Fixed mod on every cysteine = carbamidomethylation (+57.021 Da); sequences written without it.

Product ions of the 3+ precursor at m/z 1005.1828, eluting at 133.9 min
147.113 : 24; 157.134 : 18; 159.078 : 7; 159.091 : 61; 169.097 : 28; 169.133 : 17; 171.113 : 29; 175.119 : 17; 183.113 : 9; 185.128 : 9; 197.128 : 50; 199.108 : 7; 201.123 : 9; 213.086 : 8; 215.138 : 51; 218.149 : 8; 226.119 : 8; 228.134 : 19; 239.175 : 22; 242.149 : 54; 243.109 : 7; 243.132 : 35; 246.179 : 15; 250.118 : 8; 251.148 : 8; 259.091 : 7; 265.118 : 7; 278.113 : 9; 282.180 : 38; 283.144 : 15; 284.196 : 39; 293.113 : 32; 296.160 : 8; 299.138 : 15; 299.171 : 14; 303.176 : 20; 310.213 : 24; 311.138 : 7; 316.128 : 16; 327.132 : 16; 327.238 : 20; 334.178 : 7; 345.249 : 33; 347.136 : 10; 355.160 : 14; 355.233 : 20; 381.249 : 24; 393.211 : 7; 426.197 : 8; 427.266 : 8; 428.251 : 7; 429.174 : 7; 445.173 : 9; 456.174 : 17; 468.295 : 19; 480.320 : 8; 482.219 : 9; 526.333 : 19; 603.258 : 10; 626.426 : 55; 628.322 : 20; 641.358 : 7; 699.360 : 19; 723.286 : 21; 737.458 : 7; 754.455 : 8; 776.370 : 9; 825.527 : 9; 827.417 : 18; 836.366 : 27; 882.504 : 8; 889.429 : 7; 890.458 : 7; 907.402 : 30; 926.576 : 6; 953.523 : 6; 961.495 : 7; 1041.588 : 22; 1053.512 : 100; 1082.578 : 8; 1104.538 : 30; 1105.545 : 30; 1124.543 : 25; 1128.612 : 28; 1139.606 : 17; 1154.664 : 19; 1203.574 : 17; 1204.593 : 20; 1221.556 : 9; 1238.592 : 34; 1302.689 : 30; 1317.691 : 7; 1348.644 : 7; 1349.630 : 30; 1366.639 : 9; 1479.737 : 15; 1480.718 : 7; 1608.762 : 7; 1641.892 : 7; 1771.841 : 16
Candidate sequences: {"KAQVVDLQAEGYWEELLDTAQPAIVVK": 0.90}
Mods: none
Formula: C137H217N33O43
Precursor error: -18.0 ppm
Backbone bonds with an ion: 17 of 26
Organism: Felis catus
Neutral mass: 3012.527 Da
Fragment matches: 147.11 (y1); 246.18 (y2); 345.25 (y3); 626.43 (y6); 825.53 (y8); 926.58 (y9); 1041.59 (y10); 1154.66 (y11); 427.27 (b4); 526.33 (b5); 641.36 (b6); 754.46 (b7); 882.50 (b8); 953.52 (b9); 1082.58 (b10); 1139.61 (b11); 1302.69 (b12); 327.24 (y3-H2O); 737.46 (y7-NH3); 183.11 (b2-NH3); 282.18 (int(PAI)); 284.20 (int(AIV)); 299.17 (int(AQV)); 381.25 (int(PAIV)); 445.17 (int(WEE)); 480.32 (int(PAIVV)); 159.09 (immonium W)

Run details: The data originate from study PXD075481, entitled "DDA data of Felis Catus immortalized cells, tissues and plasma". Origin (species): Felis catus. Resource study building a PeptideAtlas of the domestic cat proteome from immortalized feline cell lines, several tissues and serum using DDA proteomics. Tissues come from a single healthy cat, acquired as technical replicate runs; the aim is identification coverage, not comparison between groups. Recorded for this sample: material: brain tissue; health: healthy. The enzyme used for digestion was trypsin. Fragment spectra were generated by HCD and measured on Q Exactive HF.